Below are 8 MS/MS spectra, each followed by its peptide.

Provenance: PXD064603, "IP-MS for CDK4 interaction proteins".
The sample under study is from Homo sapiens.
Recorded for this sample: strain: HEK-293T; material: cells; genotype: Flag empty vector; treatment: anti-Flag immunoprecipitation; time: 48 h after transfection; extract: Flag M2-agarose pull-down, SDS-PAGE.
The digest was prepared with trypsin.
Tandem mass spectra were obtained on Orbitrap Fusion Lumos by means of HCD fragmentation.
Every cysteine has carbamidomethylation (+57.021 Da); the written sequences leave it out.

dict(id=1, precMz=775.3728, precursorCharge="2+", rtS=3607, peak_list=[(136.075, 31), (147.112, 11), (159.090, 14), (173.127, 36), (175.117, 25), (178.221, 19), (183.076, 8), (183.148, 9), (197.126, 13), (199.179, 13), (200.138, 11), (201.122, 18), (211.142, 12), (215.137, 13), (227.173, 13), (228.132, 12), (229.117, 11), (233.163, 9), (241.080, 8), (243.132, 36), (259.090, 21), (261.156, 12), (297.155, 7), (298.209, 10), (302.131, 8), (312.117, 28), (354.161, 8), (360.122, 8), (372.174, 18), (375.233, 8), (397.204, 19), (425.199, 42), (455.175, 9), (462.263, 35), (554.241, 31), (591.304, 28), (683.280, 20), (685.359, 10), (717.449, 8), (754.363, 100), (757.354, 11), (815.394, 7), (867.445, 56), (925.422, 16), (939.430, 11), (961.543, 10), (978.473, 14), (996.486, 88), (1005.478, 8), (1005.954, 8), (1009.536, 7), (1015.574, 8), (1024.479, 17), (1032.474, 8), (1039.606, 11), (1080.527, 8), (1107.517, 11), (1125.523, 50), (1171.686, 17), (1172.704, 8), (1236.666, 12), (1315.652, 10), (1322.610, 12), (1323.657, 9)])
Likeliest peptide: [-17.0265]-QAELEEIYESSIR (confidence 0.99)
Elemental formula: C67H104N16O26
Fragment ions: [(754.36, "y6"), (996.49, "y8"), (867.45, "y7"), (1125.52, "y9"), (425.20, "b4"), (243.13, "int. EL"), (173.13, "int. SI-CO"), (462.26, "y4"), (554.24, "b5"), (136.08, "Y immonium"), (312.12, "b3"), (591.30, "y5"), (175.12, "y1"), (259.09, "int. EE"), (683.28, "b6"), (397.20, "a4"), (201.12, "int. SI"), (372.17, "int. ELE"), (978.47, "y8-H2O"), (215.14, "int. EL-CO"), (1107.52, "y9-H2O"), (354.16, "int. ELE-H2O"), (375.23, "y3"), (241.08, "int. EE-H2O"), (183.08, "b2")]

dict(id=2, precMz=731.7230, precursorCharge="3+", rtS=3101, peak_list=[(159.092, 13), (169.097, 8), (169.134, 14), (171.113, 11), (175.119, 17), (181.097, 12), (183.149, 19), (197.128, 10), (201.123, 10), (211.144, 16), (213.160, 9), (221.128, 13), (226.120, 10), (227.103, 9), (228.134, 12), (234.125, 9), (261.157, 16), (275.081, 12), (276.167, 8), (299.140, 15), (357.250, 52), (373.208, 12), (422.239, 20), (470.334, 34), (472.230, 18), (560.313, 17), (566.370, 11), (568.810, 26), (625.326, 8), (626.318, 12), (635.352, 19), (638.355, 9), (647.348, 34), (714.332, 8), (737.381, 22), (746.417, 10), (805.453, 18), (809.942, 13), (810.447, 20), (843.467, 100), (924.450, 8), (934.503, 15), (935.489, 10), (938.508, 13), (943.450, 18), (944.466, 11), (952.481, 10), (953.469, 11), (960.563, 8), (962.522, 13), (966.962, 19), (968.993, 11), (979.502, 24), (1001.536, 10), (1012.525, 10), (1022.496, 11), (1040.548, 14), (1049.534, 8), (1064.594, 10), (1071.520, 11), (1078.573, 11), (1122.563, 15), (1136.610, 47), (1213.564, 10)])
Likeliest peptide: APSPGDVLLEVNGTPVSGLTNR (confidence 0.90)
Elemental formula: C94H157N27O33
Fragment ions: [(843.47, "y8"), (647.35, "y6"), (979.50, "b10"), (737.38, "b8"), (422.24, "y8^2"), (175.12, "y1"), (560.31, "y5"), (228.13, "a3"), (1078.57, "b11"), (746.42, "y7"), (1001.54, "y10"), (169.10, "b2")]

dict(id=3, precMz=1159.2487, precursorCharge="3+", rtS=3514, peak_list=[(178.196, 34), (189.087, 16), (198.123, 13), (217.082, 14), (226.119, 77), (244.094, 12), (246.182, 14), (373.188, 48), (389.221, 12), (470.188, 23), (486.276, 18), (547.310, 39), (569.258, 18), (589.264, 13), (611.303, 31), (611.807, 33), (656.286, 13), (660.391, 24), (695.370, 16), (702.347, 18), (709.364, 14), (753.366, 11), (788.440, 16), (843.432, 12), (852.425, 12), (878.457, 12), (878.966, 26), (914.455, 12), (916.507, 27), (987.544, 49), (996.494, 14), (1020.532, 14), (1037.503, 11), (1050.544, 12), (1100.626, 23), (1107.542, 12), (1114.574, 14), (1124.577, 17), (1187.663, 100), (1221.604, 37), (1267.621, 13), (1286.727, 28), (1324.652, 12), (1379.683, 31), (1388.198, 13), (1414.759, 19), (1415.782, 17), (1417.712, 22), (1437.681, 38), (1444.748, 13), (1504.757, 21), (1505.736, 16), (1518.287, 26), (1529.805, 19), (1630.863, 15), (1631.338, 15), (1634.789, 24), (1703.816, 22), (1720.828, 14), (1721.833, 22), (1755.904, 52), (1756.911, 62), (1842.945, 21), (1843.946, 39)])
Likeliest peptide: SEPQFIQLDAHGNPVSPEDQVSLAQQISDVVK (confidence 0.99)
Elemental formula: C151H239N41O53
Fragment ions: [(1187.66, "y11"), (1756.91, "y16 iso1"), (1755.90, "y16"), (987.54, "y9"), (373.19, "int. PQF"), (1843.95, "y17 iso1"), (547.31, "y5"), (1437.68, "b13"), (1286.73, "y12"), (916.51, "y8"), (660.39, "y6"), (1100.63, "y10"), (470.19, "int. PEDQ"), (1721.83, "b16 iso1"), (1703.82, "b16-NH3"), (1842.95, "y17"), (1529.81, "y14"), (702.35, "b6"), (569.26, "int. PEDQV"), (788.44, "y7"), (189.09, "a2"), (217.08, "b2"), (246.18, "y2"), (1720.83, "b16"), (589.26, "b5"), (656.29, "int. PEDQVS"), (878.46, "y16^2")]

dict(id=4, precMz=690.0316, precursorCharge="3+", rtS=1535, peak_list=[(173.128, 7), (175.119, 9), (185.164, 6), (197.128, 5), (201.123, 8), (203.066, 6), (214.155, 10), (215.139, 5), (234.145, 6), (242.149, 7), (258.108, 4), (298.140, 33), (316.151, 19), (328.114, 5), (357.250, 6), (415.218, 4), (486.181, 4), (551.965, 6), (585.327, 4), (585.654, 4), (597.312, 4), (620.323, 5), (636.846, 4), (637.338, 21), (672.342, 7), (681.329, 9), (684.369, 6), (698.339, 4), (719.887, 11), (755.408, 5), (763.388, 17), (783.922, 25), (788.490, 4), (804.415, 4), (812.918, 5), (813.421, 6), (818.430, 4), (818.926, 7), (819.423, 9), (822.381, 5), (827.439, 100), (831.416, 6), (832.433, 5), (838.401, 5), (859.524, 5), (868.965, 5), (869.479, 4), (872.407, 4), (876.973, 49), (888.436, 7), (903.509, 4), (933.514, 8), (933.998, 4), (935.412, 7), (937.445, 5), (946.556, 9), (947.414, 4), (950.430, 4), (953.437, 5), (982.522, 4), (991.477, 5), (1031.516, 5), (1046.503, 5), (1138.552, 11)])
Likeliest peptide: DSLVSGAAHREEELSALRK (confidence 0.90)
Elemental formula: C86H146N28O31
Fragment ions: [(827.44, "y15^2"), (876.97, "y16^2"), (298.14, "b3-H2O"), (783.92, "y14^2"), (316.15, "b3"), (719.89, "y12^2"), (819.42, "y15-NH3^2 iso1"), (201.12, "int. SL"), (933.51, "y17^2"), (818.93, "y15-NH3^2"), (173.13, "int. SL-CO"), (203.07, "b2"), (684.37, "y11^2"), (755.41, "y13^2"), (838.40, "b9"), (818.43, "y15-H2O^2"), (415.22, "b4")]

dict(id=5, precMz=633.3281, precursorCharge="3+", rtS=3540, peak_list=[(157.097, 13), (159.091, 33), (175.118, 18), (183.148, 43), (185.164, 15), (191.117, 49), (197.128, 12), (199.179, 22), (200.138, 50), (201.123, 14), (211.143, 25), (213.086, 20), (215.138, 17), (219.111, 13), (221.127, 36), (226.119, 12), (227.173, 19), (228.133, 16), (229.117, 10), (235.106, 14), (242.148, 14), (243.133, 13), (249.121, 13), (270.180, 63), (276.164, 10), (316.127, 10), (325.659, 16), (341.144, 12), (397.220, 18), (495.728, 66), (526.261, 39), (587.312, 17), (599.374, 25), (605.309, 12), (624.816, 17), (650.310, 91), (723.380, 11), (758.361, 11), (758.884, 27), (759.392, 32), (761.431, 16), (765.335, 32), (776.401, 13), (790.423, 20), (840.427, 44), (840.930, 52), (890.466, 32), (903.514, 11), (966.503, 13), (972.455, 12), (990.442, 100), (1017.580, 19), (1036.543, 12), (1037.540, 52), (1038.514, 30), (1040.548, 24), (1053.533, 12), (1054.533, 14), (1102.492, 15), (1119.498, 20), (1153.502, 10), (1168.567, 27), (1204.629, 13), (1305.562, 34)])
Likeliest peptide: GVILPIWEPQDPSFGDK (confidence 0.99)
Elemental formula: C89H132N20O26
Fragment ions: [(990.44, "y9"), (650.31, "y6"), (495.73, "y9^2"), (270.18, "b3"), (526.26, "int. PIWE"), (1305.56, "y11"), (159.09, "W immonium"), (765.34, "y7"), (1119.50, "y10"), (397.22, "int. PIW"), (325.66, "y6^2"), (157.10, "b2"), (341.14, "int. PQD"), (972.46, "y9-H2O"), (758.36, "y13^2")]

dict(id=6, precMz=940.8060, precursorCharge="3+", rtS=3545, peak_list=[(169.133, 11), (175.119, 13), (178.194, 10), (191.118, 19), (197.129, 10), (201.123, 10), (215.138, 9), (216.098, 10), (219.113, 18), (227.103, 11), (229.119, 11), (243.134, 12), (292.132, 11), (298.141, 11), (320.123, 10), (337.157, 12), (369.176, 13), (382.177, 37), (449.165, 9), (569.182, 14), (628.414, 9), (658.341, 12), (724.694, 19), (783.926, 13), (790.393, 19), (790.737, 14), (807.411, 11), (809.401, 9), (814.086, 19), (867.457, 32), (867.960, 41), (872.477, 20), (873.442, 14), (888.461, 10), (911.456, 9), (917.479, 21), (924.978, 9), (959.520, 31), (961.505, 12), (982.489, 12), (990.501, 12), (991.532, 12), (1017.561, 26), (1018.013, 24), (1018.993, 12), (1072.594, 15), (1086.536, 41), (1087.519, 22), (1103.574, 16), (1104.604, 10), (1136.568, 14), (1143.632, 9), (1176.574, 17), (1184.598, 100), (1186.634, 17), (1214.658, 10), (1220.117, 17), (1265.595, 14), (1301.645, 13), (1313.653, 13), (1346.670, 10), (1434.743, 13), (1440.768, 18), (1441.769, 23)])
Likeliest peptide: AFYAPVHADDLREGAQYLMQAAGLGR (confidence 0.90)
Elemental formula: C125H190N36O37S
Fragment ions: [(1184.60, "y22^2"), (1086.54, "y20^2"), (867.96, "y16^2 iso1"), (382.18, "b3"), (867.46, "y16^2"), (1018.01, "y19^2"), (191.12, "a2"), (219.11, "b2"), (1220.12, "y23^2"), (1301.65, "y24^2"), (175.12, "y1"), (982.49, "y18^2"), (924.98, "y17^2")]

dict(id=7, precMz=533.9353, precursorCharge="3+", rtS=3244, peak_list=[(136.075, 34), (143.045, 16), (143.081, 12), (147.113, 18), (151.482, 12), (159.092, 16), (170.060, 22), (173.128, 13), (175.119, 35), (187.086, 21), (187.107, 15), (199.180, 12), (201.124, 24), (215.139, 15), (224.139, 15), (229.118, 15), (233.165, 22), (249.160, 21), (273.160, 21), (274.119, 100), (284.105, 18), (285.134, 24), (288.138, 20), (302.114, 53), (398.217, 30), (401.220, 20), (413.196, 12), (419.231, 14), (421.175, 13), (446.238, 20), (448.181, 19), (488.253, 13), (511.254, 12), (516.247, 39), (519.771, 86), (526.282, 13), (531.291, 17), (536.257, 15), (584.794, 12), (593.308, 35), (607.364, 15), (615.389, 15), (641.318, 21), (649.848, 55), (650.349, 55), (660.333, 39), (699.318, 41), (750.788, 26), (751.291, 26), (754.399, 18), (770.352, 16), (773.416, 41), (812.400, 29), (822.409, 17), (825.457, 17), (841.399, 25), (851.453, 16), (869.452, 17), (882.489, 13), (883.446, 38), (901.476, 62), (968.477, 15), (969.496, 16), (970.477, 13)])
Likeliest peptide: DWLFHQIEENLR (confidence 0.99)
Elemental formula: C73H106N20O21
Fragment ions: [(274.12, "a2"), (519.77, "y8^2"), (901.48, "y7"), (650.35, "y10^2 iso1"), (649.85, "y10^2"), (302.11, "b2"), (773.42, "y6"), (660.33, "y5"), (175.12, "y1"), (593.31, "y9^2"), (398.22, "int. LFH"), (285.13, "int. FH"), (284.11, "b2-H2O"), (531.29, "y4"), (159.09, "W immonium"), (526.28, "int. LFHQ"), (413.20, "int. FHQ"), (511.25, "y8-NH3^2"), (584.79, "y9-NH3^2")]

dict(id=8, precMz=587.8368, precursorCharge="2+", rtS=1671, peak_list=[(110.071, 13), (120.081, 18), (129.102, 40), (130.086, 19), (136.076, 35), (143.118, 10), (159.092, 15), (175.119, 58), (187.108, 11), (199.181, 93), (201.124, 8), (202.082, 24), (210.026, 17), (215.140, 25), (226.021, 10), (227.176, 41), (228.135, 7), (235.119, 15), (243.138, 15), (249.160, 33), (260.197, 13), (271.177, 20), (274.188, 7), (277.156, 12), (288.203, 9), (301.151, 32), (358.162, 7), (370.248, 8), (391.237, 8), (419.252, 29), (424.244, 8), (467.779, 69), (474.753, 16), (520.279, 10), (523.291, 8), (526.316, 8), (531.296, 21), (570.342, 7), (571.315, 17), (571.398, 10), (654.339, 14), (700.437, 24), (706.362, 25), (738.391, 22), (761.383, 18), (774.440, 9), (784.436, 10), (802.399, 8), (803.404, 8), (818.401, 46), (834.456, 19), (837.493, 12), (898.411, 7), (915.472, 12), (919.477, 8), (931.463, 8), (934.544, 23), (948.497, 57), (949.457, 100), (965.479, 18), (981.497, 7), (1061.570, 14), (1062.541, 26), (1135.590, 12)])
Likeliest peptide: ILNKWEMLK (confidence 0.99)
Elemental formula: C55H91N13O13S
Fragment ions: [(199.18, "a2"), (948.50, "y7"), (227.18, "b2"), (129.10, "y1-H2O"), (706.36, "y5"), (531.30, "y8^2"), (834.46, "y6"), (130.09, "y1-NH3"), (474.75, "y7^2"), (159.09, "W immonium"), (260.20, "y2"), (915.47, "b7"), (520.28, "y4"), (784.44, "b6"), (391.24, "y3")]